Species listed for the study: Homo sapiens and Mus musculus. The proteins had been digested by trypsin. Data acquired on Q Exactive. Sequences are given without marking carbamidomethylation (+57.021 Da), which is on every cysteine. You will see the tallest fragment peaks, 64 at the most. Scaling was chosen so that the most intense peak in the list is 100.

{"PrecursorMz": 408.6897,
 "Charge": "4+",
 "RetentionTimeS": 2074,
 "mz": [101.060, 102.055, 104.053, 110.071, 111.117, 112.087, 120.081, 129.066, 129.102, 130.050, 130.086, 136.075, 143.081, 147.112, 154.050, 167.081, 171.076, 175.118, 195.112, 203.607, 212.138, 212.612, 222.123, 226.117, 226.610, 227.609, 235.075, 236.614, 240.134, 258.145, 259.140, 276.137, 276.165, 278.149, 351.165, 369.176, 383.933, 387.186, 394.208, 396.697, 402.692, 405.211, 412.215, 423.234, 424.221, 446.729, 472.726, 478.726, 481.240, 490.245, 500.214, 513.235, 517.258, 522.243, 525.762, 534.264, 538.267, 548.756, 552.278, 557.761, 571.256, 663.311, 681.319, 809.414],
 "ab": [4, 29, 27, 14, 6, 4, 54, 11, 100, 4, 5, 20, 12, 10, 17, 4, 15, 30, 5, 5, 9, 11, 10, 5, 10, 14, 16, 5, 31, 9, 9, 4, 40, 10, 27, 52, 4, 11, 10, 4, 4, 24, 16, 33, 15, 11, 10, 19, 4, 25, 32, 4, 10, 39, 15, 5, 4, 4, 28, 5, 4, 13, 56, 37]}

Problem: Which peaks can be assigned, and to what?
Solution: y1 +R at 175.118 | y2 +T at 276.165 | y3 +F at 423.234 | y4 +E at 552.278 | y5 +E at 681.319 | y6 +K at 809.414 | y6^2 at 405.211 | y7^2 +M(+15.99) at 478.726 | y8^2 +S at 522.243 | y9^2 +A at 557.761 | b2 +EK at 258.145 | b3 +E at 387.186 | y2-NH3 at 259.140 | y3-NH3^2 at 203.607 | y4-H2O at 534.264 | y5-H2O at 663.311 | y6-NH3^2 at 396.697 | y7-CH4SO^2 at 446.729 | y8-CH4SO^2 at 490.245 | y8-H2O^2 at 513.235 | y9-CH4SO^2 at 525.762 | y9-H2O^2 at 548.756 | b2-H2O at 240.134 | b3-H2O at 369.176 | b4-H2O at 500.214 | b5-H2O at 571.256 | a1 at 102.055 | internal-SM(+15.99) at 235.075 | internal-M(+15.99)K at 276.137 | M immonium at 104.053 | R-NH3 immonium at 112.087 | F immonium at 120.081

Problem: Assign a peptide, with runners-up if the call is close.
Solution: EKEMASM(+15.99)KEEFTR [99%]

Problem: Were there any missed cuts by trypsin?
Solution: The sequence shows 2: after K2 and K8.

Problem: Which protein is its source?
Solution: Myosin-7 (MYH7, P12883, Homo sapiens), residues 846 to 858.

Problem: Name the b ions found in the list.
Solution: b2 and b3.